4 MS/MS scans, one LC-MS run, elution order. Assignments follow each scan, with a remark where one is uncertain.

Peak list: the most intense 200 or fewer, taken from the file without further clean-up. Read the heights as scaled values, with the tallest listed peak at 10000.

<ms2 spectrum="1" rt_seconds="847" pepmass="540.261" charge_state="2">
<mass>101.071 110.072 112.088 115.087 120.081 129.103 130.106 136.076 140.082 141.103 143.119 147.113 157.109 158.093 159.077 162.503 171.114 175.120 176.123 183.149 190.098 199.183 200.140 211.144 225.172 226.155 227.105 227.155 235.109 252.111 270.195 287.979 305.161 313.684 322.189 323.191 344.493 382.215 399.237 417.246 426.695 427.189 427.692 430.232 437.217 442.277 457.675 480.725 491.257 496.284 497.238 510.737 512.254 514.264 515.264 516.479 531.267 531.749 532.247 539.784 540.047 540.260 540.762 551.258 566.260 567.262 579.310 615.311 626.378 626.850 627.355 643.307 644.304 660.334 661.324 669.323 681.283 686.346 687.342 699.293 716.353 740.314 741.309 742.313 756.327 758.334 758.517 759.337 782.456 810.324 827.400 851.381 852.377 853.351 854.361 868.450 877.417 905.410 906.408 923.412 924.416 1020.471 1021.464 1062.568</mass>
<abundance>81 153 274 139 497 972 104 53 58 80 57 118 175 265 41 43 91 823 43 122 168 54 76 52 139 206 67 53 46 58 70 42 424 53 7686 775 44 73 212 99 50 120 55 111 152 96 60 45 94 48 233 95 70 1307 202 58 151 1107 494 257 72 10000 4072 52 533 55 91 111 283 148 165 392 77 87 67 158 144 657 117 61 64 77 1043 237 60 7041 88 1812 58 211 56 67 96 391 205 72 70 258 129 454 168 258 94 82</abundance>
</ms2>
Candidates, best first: not identified

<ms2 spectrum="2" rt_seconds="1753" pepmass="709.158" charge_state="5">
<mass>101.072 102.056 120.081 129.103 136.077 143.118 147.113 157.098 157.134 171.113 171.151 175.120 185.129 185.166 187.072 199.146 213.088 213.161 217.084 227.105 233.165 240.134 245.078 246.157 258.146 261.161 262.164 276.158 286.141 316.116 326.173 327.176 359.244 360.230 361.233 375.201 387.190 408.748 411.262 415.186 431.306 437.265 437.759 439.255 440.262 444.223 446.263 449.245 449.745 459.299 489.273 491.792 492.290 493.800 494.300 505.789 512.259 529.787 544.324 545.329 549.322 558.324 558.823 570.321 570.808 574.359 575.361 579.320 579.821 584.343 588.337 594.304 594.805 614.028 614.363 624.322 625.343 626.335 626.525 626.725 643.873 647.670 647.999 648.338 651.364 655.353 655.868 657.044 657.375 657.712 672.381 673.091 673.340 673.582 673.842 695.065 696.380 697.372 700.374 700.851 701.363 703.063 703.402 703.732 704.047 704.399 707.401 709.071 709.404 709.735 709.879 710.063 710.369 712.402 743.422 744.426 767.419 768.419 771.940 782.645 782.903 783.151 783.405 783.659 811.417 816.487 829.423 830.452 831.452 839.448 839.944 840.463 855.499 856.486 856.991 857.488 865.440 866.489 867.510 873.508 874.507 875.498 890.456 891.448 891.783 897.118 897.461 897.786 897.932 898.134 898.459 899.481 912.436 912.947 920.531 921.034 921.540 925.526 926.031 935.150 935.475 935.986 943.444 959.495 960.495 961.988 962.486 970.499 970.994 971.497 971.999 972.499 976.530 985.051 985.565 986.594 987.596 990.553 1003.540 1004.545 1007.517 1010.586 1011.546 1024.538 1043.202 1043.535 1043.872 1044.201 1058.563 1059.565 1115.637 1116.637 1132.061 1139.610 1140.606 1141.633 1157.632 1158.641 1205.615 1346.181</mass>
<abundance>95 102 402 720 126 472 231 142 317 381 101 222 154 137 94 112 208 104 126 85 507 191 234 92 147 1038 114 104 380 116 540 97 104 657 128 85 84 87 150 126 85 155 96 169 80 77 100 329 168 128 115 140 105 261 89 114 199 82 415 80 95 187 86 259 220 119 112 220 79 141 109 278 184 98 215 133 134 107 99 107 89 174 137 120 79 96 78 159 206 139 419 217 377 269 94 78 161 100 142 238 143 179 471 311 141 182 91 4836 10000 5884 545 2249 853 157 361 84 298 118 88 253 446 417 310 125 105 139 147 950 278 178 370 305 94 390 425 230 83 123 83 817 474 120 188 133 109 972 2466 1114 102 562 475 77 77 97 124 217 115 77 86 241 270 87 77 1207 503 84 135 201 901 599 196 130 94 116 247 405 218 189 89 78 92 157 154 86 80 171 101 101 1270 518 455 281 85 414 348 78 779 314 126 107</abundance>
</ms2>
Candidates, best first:
* VAN(deam)EPDLLPEASYKEQVKAQEDGYVAAIHAER 90%
Cleavages seen: 13 of 31
Source protein: Pyrimidine-nucleoside phosphorylase (SAMN02745219_02242, A0A1M6I886)
Residues the ladder does not order: V1-A2, P5-L8, P9-V17, K18-Q20, E21-Y24, A30-E31
Interpreted peaks: 175.120 y1 +R | 375.201 y3 +AE | 512.259 y4 +H | 625.343 y5 +I | 696.380 y6 +A | 767.419 y7 +A | 866.489 y8 +V | 444.223 y12^3+ | 829.423 y15^2+ +KAQ | 897.118 y24^3+ | 1043.202 y28^3+ | 171.113 b2 +VA | 286.141 b3 +N(deam) | 415.186 b4 +E | 1011.546 y9-18 | 143.118 a2 | 258.146 a3 | 387.190 a4 | 101.072 imm. Q | 102.056 imm. E | 136.077 imm. Y | 768.419 y7 isotope | 1043.535 y28^3+ isotope | 1043.872 y28^3+ 2nd isotope | 1044.201 y28^3+ 3rd isotope

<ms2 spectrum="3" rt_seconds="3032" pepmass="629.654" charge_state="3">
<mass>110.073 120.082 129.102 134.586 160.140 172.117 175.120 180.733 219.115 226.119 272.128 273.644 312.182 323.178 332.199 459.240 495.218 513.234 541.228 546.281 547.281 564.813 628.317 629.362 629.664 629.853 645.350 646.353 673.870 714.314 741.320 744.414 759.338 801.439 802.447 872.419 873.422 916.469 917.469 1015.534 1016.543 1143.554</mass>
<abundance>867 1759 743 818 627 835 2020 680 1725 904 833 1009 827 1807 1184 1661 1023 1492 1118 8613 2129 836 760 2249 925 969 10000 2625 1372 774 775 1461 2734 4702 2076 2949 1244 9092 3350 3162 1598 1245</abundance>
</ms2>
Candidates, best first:
* GGDDT(-h2o)LFALVDGVVSFHR 35%
* GGD(-h2o)DTLFALVDGVVSFHR 25%
* GGDD(-h2o)TLFALVDGVVSFHR 25%
Source protein: Large ribosomal subunit protein bL27 (rpmA, A0A1M6FIC6)
Interpreted peaks for the first candidate: 175.120 y1 +R | 312.182 y2 +H | 459.240 y3 +F | 546.281 y4 +S | 273.644 y4^2+ | 645.350 y5 +V | 323.178 y5^2+ | 744.414 y6 +V | 801.439 y7 +G | 916.469 y8 +D | 1015.534 y9 +V | 564.813 y10^2+ +L | 673.870 y12^2+ +FA | 541.228 b6 | 759.338 b8 +FA | 872.419 b9 +L | 1143.554 b12 +VDG | 741.320 b8-18 | 513.234 a6 | 219.115 internal FA | 332.199 internal LFA | 110.073 imm. H | 120.082 imm. F | 547.281 y4 isotope | 646.353 y5 isotope | 802.447 y7 isotope | 873.422 b9 isotope | 917.469 y8 isotope | 1016.543 y9 isotope

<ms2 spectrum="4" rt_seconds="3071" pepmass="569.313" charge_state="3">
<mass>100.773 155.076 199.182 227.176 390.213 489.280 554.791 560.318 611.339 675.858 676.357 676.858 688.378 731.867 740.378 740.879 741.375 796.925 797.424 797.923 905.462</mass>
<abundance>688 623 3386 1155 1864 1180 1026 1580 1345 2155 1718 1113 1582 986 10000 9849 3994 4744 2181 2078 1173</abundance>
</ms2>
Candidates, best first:
* ILEELADVLGAAVGASR + a sodium ion in place of a proton (+21.982 Da) (site open) 90%
Interpreted peaks: 390.213 y4 | 489.280 y5 +V | 560.318 y6 +A | 688.378 y8 +GA | 554.791 y12^2+ | 611.339 y13^2+ +L | 675.858 y14^2+ +E | 740.378 y15^2+ +E | 796.925 y16^2+ +L | 227.176 b2 +IL | 905.462 b8 | 731.867 y15-17^2+ | 199.182 a2 | 676.357 y14^2+ isotope | 676.858 y14^2+ 2nd isotope | 740.879 y15^2+ isotope | 741.375 y15^2+ 2nd isotope | 797.424 y16^2+ isotope | 797.923 y16^2+ 2nd isotope

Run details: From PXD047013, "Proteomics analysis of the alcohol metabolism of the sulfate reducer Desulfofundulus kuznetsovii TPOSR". The sample analysed here came from Desulfofundulus sp. TPOSR. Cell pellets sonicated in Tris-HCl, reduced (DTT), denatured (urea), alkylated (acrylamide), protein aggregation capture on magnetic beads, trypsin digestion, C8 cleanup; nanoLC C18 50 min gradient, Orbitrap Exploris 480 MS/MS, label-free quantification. Enzyme: trypsin. How were the spectra acquired? On Orbitrap Exploris 480, using HCD.